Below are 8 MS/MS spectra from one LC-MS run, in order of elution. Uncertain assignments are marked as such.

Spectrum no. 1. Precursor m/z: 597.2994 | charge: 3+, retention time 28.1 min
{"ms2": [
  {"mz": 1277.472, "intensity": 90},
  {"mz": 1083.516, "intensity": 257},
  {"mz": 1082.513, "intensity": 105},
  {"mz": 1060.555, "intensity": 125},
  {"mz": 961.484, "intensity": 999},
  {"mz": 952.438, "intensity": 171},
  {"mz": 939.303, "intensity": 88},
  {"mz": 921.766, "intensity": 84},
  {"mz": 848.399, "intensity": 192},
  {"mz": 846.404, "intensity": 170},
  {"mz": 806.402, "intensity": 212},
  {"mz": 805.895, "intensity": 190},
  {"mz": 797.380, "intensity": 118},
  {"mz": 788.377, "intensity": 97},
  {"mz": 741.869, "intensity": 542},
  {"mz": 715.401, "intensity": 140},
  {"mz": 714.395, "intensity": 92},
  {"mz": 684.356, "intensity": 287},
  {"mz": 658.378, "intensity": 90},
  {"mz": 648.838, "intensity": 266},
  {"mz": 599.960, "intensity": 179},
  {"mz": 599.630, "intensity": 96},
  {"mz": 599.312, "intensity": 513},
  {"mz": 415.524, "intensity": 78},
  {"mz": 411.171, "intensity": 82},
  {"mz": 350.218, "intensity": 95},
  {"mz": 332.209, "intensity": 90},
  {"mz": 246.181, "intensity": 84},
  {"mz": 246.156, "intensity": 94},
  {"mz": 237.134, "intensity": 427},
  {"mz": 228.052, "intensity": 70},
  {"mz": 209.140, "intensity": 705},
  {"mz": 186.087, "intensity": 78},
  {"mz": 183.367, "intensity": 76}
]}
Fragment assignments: nothing assigned
Hits: unknown

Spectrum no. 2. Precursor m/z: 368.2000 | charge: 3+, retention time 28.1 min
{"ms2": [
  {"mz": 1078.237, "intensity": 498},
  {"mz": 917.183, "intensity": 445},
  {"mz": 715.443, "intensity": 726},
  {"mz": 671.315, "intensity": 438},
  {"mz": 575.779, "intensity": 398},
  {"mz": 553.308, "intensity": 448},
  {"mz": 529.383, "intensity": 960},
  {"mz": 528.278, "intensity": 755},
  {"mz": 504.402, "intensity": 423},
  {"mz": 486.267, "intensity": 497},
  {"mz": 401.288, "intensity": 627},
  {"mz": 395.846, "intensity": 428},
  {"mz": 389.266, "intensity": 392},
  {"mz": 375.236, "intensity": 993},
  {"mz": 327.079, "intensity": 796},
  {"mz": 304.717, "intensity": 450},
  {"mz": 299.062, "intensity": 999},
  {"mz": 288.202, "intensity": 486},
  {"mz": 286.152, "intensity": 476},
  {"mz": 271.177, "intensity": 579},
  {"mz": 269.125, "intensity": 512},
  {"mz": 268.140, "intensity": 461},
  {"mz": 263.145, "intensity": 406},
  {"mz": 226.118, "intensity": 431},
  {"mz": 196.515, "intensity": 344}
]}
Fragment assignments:
- 375.236: y3
- 528.278: b4
- 271.177: y2-NH3
- 269.125: b2-NH3
- 486.267: y4-H2O
- 288.202: y2
- 286.152: b2
- 268.140: b2-H2O
Hits: {"ERLEAESIR": 0.85}

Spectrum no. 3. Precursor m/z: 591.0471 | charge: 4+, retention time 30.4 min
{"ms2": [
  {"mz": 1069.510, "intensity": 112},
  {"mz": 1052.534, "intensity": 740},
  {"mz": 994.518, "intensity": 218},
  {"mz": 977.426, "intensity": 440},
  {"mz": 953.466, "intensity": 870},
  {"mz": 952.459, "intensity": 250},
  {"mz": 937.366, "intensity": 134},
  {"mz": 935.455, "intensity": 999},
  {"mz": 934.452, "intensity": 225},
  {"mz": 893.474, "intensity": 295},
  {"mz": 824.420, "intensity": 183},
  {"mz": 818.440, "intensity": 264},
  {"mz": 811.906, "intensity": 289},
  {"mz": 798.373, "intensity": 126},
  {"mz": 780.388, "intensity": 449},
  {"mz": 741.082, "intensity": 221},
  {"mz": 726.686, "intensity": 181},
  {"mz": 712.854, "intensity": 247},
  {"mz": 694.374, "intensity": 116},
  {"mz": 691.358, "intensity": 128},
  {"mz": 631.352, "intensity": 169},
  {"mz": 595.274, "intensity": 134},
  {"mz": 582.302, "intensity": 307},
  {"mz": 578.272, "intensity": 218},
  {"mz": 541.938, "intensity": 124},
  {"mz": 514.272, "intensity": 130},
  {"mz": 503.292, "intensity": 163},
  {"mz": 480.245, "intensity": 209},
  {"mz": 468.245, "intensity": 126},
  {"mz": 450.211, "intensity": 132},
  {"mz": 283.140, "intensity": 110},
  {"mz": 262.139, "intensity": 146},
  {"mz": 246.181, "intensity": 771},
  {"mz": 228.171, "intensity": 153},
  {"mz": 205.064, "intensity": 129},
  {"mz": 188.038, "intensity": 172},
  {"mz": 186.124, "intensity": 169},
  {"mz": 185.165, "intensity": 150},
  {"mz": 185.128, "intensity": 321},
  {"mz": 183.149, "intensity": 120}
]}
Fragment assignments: nothing assigned
Hits: unassigned

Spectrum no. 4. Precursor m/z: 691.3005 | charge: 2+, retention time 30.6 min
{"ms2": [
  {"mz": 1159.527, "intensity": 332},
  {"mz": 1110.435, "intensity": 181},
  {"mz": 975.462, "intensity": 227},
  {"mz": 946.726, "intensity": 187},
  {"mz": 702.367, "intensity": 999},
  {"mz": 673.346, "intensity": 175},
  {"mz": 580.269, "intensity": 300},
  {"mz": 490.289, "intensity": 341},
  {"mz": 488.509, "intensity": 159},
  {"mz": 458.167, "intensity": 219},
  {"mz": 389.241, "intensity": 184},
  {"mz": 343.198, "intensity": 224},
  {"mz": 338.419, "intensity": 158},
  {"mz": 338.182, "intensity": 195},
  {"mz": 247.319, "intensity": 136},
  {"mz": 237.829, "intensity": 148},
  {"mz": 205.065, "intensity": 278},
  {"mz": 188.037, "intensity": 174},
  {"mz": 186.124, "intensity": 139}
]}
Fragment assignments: nothing assigned
Hits: unidentified

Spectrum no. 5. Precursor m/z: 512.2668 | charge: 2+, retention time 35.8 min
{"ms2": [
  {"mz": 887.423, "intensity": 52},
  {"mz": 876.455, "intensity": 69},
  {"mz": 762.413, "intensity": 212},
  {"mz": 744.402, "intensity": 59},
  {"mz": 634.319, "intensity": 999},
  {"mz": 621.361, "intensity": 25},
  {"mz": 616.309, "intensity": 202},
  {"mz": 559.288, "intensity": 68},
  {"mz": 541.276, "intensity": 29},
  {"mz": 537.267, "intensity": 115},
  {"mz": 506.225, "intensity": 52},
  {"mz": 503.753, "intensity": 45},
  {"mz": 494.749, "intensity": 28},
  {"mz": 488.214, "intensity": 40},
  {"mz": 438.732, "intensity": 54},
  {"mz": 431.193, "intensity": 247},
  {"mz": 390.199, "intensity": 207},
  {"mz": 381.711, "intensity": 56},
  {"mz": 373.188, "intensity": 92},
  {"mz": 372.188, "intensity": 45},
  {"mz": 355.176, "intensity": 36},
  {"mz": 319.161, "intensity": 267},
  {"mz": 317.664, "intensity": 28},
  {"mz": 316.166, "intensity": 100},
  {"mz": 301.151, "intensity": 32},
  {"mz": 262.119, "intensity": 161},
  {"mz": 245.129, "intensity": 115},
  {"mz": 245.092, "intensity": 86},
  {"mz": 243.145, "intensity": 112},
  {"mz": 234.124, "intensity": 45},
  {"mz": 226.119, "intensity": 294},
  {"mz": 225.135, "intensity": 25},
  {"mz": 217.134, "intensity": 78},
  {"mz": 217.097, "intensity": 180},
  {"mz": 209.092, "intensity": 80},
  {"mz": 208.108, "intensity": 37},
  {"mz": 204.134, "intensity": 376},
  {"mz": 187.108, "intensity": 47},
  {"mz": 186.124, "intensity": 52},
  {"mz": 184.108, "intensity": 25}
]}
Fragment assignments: nothing assigned
Hits: no confident match

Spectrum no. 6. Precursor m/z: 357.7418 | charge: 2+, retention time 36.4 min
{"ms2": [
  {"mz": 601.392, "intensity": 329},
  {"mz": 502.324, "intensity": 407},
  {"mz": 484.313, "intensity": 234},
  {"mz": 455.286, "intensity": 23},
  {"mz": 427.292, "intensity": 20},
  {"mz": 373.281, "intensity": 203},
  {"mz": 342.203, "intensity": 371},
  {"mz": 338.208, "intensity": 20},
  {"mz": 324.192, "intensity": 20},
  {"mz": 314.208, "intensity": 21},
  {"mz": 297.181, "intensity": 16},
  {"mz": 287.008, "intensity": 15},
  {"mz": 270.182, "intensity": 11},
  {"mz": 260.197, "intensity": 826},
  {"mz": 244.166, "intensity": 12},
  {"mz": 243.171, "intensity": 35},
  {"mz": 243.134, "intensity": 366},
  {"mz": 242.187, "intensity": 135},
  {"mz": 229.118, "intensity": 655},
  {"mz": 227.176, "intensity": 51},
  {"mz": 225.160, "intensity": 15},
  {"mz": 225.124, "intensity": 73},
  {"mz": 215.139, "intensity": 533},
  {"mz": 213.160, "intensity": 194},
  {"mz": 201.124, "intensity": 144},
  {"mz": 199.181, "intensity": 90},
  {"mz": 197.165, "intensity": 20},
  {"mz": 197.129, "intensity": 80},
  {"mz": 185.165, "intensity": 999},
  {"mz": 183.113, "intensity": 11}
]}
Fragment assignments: nothing assigned
Hits: no confident match

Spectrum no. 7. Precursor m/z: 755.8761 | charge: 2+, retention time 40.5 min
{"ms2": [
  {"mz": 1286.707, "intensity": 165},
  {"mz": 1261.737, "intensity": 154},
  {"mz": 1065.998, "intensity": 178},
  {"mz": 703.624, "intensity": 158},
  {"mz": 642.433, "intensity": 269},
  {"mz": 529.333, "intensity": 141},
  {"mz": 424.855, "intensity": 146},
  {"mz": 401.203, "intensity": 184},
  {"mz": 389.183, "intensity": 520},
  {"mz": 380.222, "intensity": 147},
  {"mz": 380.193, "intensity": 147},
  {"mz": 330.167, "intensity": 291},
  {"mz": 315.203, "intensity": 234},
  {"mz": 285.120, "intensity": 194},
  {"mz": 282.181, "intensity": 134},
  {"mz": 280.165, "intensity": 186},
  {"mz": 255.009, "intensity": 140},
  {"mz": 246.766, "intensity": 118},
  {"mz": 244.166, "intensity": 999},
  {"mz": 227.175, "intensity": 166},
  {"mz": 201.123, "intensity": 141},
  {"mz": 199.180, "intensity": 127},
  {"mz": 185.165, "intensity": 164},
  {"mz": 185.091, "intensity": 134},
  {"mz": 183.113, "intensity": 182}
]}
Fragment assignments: nothing assigned
Hits: none found

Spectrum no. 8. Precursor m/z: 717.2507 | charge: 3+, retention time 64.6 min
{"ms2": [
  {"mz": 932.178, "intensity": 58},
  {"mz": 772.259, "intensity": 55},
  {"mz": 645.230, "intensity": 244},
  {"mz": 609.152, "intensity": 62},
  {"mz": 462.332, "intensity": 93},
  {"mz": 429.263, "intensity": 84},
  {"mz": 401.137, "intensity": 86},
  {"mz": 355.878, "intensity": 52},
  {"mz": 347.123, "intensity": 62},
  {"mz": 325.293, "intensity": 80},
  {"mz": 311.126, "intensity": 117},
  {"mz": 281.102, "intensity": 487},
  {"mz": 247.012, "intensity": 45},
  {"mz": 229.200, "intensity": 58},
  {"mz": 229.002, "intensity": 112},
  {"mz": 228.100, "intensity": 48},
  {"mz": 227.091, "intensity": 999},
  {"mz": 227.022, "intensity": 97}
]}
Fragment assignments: nothing assigned
Hits: no confident match

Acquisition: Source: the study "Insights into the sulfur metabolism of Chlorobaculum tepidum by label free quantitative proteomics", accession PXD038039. The material is from Chlorobaculum tepidum TLS. Experimental condition: material: extracellular sulfur globules; time: 40 hours post incubation. The digestion used trypsin. These are HCD spectra.